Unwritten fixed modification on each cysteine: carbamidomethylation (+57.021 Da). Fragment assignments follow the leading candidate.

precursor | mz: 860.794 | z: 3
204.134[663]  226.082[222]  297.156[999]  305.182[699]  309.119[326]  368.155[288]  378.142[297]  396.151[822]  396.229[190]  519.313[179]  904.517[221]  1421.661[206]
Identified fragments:
mz,ion
204.134,y2 +GK
305.182,y3 +T
519.313,y5 +TL
904.517,y9
226.082,b2 +[Gln->pyro-Glu]-QN
309.119,b3-H2O
396.151,b4-H2O
297.156,PAQ internal
Hits:
1) [Gln->pyro-Glu]-QNTSPAQVVADVDRLVSNLATLTGK [0.60]
Neutral mass: 2579.360 Da

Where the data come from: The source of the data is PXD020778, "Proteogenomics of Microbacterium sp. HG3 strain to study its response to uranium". The biological material was derived from Microbacterium sp. Recorded for this sample: strain: HG3. Protein digestion was performed with trypsin. For these measurements the instrument was Q Exactive HF.